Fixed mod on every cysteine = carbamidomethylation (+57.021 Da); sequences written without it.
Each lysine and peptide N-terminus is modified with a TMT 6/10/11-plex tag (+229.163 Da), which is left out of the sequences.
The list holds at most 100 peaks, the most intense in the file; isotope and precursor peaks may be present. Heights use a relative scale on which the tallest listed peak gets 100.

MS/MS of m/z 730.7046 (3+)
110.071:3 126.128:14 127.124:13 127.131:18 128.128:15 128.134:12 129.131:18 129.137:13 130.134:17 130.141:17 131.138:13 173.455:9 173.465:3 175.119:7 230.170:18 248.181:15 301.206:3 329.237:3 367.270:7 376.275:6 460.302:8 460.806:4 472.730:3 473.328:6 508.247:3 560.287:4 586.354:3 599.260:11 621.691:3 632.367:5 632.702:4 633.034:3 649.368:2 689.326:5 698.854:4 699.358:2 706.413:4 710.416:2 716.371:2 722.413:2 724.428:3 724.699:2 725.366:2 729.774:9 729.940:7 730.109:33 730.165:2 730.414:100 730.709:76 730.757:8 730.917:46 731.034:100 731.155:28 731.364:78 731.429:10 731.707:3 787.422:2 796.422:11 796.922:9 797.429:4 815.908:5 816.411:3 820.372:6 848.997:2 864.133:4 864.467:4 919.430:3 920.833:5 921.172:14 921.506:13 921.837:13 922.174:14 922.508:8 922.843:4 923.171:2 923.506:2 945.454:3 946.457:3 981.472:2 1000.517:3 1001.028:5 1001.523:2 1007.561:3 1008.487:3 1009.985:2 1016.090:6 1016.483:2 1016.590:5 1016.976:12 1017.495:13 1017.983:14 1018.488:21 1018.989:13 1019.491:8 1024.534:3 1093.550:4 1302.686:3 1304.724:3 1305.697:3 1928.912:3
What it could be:
1) ASGDEMVSLKDYCTR, 99%
Chemical formula: C86[13C]8H154N22[15N]2O31S2; Error: +2.6 ppm; Explained intensity: 23%; Bonds covered: 7 of 14; Protein: Heat shock protein HSP 90-alpha (HSP90AA1, P07900); Residues: 469-483; Observed mass: 2189.092 Da; Specificity: one end was not made by the enzyme; Order taken from the database: S2-D4, S8-D11, Y12-T14
Assignments: {"126.128": "tag reporter", "127.124": "tag reporter", "127.131": "tag reporter", "128.128": "tag reporter", "128.134": "tag reporter", "129.131": "tag reporter", "129.137": "tag reporter", "130.134": "tag reporter", "130.141": "tag reporter", "131.138": "tag reporter", "175.119": "y1", "230.170": "tag ion", "301.206": "b1", "560.287": "b4", "599.260": "y4", "689.326": "b5", "724.699": "parent-H2O(3+)", "787.422": "b11-H2O(2+)", "796.422": "b11(2+)", "796.922": "b11(2+)+i", "797.429": "b11(2+)+2i", "815.908": "y11(2+)", "816.411": "y11(2+)+i", "820.372": "b6", "919.430": "b7", "945.454": "y14(2+)", "1008.487": "b14(2+)"}

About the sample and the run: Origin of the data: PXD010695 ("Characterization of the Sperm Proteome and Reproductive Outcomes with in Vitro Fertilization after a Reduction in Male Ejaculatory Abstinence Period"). The sample comes from Homo sapiens. Sample conditions: material: sperm from semen; clinical group: normal. Proteins were subjected to digestion with trypsin. Instrument: Orbitrap Fusion; fragmentation: HCD.